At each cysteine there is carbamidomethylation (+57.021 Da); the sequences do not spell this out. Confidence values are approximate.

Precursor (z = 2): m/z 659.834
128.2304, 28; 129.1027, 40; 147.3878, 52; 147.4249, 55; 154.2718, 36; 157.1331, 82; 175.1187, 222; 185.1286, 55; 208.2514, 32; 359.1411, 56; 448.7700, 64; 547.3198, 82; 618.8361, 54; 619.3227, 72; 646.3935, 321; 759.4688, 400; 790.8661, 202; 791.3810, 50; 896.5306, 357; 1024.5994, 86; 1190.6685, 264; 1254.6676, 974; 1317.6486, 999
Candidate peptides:
- M[Oxidation]M[Oxidation]QHLVTSALR | secure
PTMs: oxidation on M1 and oxidation on M2
Calculated mass: 1317.6533 Da
Intensity explained: 35%
Bond coverage: 6 of 10
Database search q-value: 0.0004
Source protein: ER membrane protein complex subunit 8/9 homolog (LOC113498052, A0A7E5VZJ6)
Species: Trichoplusia ni
Order taken from the database: T7-L10
Assigned peaks:
175.1187  y1
359.1411  b3-CH4SO
448.7700  y8²⁺
547.3198  y5
646.3935  y6
759.4688  y7
896.5306  y8
1024.5994  y9

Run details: Organisms in this study: Spodoptera frugiperda and Trichoplusia ni. Recorded for this sample: strain: High Five; material: cells; extract: tryptic peptides, high pH reversed-phase prefractionated; method: MaxQuant Andromeda peak list, HCD FTMS. Digestion enzyme: trypsin. Peaks come from MaxQuant's processed lists, in which most multiply charged fragments are given as 1+.